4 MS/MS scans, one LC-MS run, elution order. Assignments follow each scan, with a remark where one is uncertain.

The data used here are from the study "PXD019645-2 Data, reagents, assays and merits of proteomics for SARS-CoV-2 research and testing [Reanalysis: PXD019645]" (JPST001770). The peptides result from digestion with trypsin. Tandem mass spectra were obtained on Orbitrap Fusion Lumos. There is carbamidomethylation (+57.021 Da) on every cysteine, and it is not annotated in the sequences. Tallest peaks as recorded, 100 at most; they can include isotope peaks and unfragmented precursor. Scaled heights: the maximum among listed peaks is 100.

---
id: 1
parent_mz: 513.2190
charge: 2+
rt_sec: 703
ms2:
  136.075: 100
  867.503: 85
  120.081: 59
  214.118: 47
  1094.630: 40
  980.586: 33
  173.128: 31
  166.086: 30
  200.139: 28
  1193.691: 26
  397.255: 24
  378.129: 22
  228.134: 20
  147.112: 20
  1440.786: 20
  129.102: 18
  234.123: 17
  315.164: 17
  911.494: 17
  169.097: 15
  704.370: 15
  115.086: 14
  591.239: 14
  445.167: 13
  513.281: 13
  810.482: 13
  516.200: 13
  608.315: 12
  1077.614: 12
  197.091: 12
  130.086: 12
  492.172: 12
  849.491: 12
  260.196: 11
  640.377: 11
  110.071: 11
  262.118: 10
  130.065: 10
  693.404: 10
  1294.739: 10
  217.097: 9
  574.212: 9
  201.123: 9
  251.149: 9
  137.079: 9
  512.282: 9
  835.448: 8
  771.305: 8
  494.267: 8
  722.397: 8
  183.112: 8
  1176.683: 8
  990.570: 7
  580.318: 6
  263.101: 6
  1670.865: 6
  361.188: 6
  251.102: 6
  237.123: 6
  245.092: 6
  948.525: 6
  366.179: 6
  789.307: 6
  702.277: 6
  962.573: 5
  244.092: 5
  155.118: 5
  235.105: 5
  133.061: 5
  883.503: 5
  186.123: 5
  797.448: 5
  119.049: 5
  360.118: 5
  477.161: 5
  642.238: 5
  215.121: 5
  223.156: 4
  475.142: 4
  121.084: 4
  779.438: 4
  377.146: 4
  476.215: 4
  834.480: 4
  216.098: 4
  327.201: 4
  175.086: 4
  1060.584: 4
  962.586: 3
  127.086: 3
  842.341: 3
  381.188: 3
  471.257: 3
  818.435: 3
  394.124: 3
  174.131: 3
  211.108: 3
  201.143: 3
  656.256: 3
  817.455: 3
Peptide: none found

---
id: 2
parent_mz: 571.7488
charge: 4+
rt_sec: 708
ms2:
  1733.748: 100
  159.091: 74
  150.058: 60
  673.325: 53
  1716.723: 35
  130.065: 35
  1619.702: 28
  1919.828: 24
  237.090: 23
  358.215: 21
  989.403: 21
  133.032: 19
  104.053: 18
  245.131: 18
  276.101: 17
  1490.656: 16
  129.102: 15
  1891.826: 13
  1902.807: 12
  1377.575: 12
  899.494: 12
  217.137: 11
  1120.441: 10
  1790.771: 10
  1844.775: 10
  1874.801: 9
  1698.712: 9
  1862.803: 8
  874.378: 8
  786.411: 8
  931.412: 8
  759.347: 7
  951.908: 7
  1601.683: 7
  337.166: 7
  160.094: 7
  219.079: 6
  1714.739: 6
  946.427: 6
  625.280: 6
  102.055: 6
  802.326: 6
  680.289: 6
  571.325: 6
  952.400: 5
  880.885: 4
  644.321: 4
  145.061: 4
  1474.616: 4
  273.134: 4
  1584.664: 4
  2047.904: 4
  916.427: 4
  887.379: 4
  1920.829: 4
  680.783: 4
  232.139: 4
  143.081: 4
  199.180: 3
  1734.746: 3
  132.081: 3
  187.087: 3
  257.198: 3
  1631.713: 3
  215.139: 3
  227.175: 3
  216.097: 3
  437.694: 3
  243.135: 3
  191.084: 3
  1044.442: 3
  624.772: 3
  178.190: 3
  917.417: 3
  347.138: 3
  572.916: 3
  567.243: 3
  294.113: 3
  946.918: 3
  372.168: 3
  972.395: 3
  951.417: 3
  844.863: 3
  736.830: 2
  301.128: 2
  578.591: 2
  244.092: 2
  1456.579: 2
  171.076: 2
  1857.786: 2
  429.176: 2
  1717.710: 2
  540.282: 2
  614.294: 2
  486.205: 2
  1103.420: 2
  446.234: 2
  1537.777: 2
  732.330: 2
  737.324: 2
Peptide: no confident match

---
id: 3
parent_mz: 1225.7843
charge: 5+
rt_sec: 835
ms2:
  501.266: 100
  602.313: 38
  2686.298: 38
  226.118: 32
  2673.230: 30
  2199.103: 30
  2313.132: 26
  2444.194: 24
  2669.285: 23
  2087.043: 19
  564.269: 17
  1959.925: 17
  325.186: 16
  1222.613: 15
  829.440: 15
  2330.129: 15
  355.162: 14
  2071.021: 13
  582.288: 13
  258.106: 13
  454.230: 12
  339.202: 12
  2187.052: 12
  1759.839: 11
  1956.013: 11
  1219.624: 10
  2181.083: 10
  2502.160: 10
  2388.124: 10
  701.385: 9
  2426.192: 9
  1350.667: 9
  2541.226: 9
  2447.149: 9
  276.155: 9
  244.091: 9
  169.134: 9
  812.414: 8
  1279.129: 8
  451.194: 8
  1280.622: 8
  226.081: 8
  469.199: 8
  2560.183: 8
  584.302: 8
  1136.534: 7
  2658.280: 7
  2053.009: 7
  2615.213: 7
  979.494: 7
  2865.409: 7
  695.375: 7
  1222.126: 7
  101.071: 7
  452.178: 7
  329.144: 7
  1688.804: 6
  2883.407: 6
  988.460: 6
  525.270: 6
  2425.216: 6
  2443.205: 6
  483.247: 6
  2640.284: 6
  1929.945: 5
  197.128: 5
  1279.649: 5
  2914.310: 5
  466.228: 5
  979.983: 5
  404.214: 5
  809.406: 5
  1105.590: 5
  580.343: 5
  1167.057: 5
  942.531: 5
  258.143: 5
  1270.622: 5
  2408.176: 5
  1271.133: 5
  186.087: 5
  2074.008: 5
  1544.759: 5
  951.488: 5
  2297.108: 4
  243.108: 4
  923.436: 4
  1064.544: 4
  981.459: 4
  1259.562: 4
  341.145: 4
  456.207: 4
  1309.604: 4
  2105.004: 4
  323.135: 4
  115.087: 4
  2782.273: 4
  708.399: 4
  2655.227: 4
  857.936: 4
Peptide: no peptide assigned

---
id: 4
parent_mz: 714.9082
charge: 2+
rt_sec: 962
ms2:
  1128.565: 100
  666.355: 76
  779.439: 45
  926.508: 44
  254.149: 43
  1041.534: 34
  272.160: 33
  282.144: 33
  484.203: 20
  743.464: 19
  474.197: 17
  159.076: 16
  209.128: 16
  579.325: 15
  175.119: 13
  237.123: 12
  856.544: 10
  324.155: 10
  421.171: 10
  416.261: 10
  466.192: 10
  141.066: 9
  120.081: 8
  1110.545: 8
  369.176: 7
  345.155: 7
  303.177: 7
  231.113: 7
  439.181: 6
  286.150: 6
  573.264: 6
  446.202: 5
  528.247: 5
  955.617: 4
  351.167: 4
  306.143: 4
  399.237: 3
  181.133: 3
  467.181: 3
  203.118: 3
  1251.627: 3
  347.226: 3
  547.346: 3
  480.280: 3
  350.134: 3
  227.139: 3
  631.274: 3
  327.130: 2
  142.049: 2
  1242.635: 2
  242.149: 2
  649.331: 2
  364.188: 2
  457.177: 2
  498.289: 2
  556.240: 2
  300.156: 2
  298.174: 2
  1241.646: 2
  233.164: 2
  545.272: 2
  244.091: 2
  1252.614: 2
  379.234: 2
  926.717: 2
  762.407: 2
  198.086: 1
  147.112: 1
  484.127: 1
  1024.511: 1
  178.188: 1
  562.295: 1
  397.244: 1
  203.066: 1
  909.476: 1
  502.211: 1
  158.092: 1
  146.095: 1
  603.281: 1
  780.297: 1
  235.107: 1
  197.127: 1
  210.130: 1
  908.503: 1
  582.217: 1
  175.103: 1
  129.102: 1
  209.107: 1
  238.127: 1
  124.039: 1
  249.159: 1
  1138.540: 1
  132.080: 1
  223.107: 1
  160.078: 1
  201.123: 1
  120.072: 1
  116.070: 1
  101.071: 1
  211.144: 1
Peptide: none found